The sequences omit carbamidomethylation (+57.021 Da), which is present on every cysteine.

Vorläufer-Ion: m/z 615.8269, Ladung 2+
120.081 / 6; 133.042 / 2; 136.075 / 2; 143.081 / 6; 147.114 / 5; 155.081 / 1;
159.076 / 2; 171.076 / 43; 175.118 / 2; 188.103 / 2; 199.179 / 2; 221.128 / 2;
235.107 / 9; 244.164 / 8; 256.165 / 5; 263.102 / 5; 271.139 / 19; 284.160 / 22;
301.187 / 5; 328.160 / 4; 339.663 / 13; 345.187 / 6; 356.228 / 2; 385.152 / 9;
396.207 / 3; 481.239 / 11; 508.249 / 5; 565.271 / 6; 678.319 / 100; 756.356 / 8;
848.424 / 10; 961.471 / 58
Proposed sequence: LGVP[Oxidation]GLP[Oxidation]GYP[Oxidation]GR (75%)
Identified fragments:
175.118 y1
345.187 y3
508.249 y4
565.271 y5
678.319 y6
339.663 y6++
396.207 y7++
848.424 y8
961.471 y9
481.239 y9++
328.160 y3-NH3
143.081 internal P[Oxidation]G-CO
171.076 internal P[Oxidation]G
284.160 internal P[Oxidation]GL
136.075 immonium Y

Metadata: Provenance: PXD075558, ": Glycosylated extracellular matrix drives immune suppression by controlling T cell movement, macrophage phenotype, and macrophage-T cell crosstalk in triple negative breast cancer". The sample was sourced from Homo sapiens. The proteins were cleaved with trypsin. Tandem mass spectra were obtained on Q Exactive.